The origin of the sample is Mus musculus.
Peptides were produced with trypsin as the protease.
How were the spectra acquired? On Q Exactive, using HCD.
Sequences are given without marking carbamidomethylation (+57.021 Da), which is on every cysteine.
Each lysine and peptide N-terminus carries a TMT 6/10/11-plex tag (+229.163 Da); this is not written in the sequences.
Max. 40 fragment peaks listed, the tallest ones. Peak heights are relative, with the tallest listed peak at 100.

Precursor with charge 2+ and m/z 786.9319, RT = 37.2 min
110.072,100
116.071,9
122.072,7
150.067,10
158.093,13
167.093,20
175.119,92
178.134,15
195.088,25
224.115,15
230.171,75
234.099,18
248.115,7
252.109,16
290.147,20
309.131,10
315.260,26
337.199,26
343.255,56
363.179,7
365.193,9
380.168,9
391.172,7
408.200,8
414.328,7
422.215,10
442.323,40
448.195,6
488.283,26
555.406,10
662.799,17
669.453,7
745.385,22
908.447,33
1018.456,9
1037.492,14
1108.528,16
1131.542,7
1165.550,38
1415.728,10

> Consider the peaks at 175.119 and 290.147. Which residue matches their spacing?
The distance between the peaks is 115.028, which fits the residue mass of aspartate (D), 115.027.

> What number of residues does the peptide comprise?
Peptide length = 13 residues.

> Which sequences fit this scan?
LVINGGNGTVEDR [0.99]

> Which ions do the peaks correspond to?
ion	m/z
y1-NH3	158.093
y1	175.119
cleaved tag	230.171
y2	290.147
a1	315.260
b1	343.255
a2	414.328
b2	442.323
b3	555.406
b4	669.453
y10	1018.456
y11	1131.542

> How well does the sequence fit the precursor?
The theoretical m/z is 786.9308, which gives an error of +1.4 ppm.

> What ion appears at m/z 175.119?
Identity of m/z 175.119: y1 - the last residue (R), charge 1+.